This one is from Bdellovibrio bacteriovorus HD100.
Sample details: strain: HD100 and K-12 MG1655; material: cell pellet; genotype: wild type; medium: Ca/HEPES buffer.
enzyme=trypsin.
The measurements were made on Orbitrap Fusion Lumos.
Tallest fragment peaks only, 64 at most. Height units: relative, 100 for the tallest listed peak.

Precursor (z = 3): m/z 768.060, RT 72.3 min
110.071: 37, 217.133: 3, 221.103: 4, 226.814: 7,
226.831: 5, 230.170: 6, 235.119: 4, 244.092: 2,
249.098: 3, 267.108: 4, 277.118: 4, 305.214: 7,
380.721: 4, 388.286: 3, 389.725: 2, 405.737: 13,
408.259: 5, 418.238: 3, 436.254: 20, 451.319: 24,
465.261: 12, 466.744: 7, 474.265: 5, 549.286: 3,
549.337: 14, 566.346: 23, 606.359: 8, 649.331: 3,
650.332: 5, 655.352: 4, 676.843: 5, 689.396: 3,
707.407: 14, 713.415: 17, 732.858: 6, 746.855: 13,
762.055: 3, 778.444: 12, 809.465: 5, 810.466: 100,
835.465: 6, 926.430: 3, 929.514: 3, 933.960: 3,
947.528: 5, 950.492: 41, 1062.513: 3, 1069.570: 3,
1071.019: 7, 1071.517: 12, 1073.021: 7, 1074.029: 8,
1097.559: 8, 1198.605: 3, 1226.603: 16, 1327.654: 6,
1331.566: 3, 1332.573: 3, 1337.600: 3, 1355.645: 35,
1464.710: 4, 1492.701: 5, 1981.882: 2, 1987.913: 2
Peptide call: [+304.2071]-MLGTAGDFEEHPFDK[+304.2071]
Assignment confidence: 0.99
Elemental formula: C91[13C]14H158N20[15N]4O31S | Matched intensity: 80% | Bond coverage: 14 of 14 | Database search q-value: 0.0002 | Source protein: Putative Flp pilus-assembly TadG-like N-terminal domain-containing protein (Bd0148, Q6MRD9) | Residues: 92-106 | Organism: Bdellovibrio bacteriovorus | Measured neutral mass: 2301.158 Da | Residues the ladder does not order: none
Annotated peaks:
y4	810.466
b7	950.492
imm(H)	110.071
b10	1355.645
y1	451.319
y2	566.346
b1	436.254
y3	713.415
b9	1226.603
b4	707.407
b2	549.337
y4(2+)	405.737
b11(2+)	746.855
y5-H2O(2+)	465.261
b5	778.444
b3	606.359
b8	1097.559
whole tag	305.214
a10	1327.654
b6	835.465
b11	1492.701
y5(2+)	474.265
a1	408.259
y8(2+)	676.843
y5	947.528
int. FE	277.118
int. HP	235.119
int. EH	267.108
a11	1464.710
b4-H2O	689.396
b14(2+)	926.430
int. EH-H2O	249.098
y5-H2O	929.514
precursor-H2O(3+)	762.055
a8	1069.570
a9	1198.605
y14(2+)	933.960
int. AGD	244.092